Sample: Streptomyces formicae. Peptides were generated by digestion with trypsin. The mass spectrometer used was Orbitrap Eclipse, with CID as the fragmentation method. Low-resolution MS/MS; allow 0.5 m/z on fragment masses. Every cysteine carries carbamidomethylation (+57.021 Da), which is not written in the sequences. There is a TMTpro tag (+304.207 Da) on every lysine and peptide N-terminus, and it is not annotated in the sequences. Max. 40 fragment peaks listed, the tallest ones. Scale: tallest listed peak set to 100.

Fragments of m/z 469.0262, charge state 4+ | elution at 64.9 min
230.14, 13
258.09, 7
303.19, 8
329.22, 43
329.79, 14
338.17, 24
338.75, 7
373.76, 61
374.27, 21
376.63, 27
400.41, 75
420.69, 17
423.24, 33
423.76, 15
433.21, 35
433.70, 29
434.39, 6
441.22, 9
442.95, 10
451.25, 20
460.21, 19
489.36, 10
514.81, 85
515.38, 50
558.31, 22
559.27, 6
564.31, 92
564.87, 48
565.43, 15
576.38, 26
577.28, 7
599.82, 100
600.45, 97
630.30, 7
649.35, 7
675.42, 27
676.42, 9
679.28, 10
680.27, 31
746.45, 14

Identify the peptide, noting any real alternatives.
- ALSVAVYNHYK - secure

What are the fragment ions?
[(373.76, "b5^2"), (400.41, "y7^3"), (423.24, "b6^2"), (451.25, "y1"), (489.36, "b2"), (514.81, "y5^2"), (558.31, "b3-H2O"), (559.27, "b3-H2O 13C"), (564.31, "y6^2"), (576.38, "b3"), (577.28, "b3 13C"), (599.82, "y7^2"), (630.30, "b9^2"), (649.35, "y8^2"), (675.42, "b4"), (676.42, "b4 13C"), (746.45, "b5")]

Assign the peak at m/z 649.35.
Peak m/z 649.35 -> y8^2: the last 8 residues (VAVYNHYK), charge 2+.